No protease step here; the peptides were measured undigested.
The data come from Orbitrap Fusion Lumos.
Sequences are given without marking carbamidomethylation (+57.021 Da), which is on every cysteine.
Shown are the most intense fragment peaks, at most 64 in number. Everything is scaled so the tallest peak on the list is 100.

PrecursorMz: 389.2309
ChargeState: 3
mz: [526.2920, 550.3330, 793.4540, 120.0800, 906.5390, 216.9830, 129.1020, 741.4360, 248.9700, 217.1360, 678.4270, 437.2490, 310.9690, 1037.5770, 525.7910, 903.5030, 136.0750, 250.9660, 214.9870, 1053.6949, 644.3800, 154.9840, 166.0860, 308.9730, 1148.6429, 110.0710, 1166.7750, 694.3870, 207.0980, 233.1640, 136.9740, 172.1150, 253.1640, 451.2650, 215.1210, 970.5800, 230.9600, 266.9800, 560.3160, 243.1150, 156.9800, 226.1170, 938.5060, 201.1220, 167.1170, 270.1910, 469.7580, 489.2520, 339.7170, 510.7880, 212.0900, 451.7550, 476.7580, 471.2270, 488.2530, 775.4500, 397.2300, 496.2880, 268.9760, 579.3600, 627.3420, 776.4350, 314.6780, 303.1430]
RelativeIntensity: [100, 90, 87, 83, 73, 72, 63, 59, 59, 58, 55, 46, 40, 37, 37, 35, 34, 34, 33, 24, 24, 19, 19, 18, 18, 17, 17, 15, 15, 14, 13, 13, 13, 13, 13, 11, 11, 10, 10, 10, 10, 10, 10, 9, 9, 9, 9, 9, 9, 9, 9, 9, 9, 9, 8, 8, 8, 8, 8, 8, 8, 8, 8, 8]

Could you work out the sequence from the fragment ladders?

Neutral mass 1164.671 Da (precursor m/z 389.2309, 3+).

From a start of water plus a proton (19.018), the y ions read from the C-terminal end:
y ion 437.2490: +418.2312 = a gap that this step does not resolve
y ion 550.3330: +113.0840 = L/I
y ion 678.4270: +128.0940 = K
y ion 793.4540: +115.0270 = D
y ion 906.5390: +113.0850 = L/I
y ion 1037.5770: +131.0380 = M
From the final y ion to the full peptide (MH+): 128.10 = K

Combined: KMLDKL{418.2312}. These steps give only the mass of each gap. Mass does not tell L from I, so L stands for either.

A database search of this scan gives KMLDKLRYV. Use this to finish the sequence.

RYV weighs 418.233, for the gap of 418.2312.
The whole peptide comes to 1164.669 Da, against 1164.671 measured.

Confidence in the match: 0.99
Marked peaks: 136.0750 Y immonium | 243.1150 b2-NH3 | 339.7170 y5^2 | 397.2300 y6^2 | 437.2490 y3 | 471.2270 b4-NH3 | 488.2530 b4 | 550.3330 y4 | 678.4270 y5 | 775.4500 y6-H2O | 793.4540 y6 | 906.5390 y7 | 1037.5770 y8